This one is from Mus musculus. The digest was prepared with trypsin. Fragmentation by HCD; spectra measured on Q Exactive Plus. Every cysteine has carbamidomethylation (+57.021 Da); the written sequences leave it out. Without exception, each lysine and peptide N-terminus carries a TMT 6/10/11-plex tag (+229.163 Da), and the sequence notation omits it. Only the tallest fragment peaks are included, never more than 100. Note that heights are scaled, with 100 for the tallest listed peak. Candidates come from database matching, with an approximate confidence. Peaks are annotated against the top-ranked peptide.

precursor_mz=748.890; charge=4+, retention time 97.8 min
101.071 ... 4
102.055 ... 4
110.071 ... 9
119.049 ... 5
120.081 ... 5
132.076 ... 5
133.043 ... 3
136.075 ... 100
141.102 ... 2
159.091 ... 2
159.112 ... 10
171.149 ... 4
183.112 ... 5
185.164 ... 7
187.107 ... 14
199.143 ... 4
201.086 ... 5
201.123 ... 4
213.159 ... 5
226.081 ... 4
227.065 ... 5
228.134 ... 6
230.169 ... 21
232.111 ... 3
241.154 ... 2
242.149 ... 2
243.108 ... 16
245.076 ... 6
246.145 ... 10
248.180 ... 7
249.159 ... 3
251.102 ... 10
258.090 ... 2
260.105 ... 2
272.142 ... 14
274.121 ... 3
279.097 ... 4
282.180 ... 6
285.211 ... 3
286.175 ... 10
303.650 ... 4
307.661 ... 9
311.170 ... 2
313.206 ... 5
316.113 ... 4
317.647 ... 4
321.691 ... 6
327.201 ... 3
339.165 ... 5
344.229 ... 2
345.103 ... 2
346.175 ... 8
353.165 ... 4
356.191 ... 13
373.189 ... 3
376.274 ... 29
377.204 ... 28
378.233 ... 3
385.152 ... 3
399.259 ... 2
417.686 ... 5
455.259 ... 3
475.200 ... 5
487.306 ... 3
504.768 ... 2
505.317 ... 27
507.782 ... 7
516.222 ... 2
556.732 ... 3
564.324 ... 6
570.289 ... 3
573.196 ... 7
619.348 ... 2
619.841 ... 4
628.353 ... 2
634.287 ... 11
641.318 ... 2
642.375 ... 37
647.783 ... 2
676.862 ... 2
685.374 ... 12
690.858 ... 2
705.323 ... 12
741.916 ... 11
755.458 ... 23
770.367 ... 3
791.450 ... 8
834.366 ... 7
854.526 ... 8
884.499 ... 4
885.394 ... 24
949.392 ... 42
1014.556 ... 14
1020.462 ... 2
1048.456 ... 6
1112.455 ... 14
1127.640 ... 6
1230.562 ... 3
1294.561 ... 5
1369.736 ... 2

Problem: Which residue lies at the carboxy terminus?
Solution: K, that is, lysine.

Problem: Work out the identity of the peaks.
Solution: 376.274 is y1 +K | 505.317 is y2 +E | 642.375 is y3 +H | 321.691 is y3++ | 755.458 is y4 +L | 378.233 is y4++ | 854.526 is y5 +V | 1014.556 is y6 +C | 507.782 is y6++ | 1127.640 is y7 +L | 564.324 is y7++ | 628.353 is y8++ +Q | 1369.736 is y9 +N | 685.374 is y9++ | 741.916 is y10++ +L | 791.450 is y11++ +V | 884.499 is y13++ +SV | 377.204 is b1 +M(+15.99) | 634.287 is b3 +PC | 705.323 is b4 +A | 834.366 is b5 +E | 949.392 is b6 +D | 1112.455 is b7 +Y | 487.306 is y2-H2O | 619.348 is y8-H2O++ | 619.841 is y8-NH3++ | 676.862 is y9-NH3++ | 570.289 is b3-CH4SO | 770.367 is b5-CH4SO | 885.394 is b6-CH4SO | 1048.456 is b7-CH4SO | 1294.561 is b9-H2O | 159.112 is internal SV-CO | 171.149 is internal VV-CO | 183.112 is internal LS-H2O | 185.164 is internal VL-CO | 187.107 is internal SV | 199.143 is internal VV | 201.086 is internal AE | 201.123 is internal LS | 213.159 is internal VL | 227.065 is internal ED-H2O | 228.134 is internal LN | 232.111 is internal CV-CO | 242.149 is internal QL | 243.108 is internal NQ | 245.076 is internal ED | 251.102 is internal DY-CO | 258.090 is internal PC | 260.105 is internal CV | 274.121 is internal LC | 279.097 is internal DY | 286.175 is internal SVV | 316.113 is internal AED | 327.201 is internal VLN | 356.191 is internal LNQ | 373.189 is internal LCV | 399.259 is internal LSVV | 455.259 is internal VLNQ | 516.222 is internal NQLC | 573.196 is internal PCAED | 101.071 is immonium Q | 102.055 is immonium E | 110.071 is immonium H | 133.043 is immonium C(cam) | 136.075 is immonium Y | 230.169 is tag ion

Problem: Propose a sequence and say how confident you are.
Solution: M(+15.99)PCAEDYLSVVLNQLCVLHEK (0.99)

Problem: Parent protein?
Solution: Albumin (ALB, P02768, Homo sapiens), residues 470 to 490.

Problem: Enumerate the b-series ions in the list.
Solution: b1, b3, b4, b5, b6 and b7.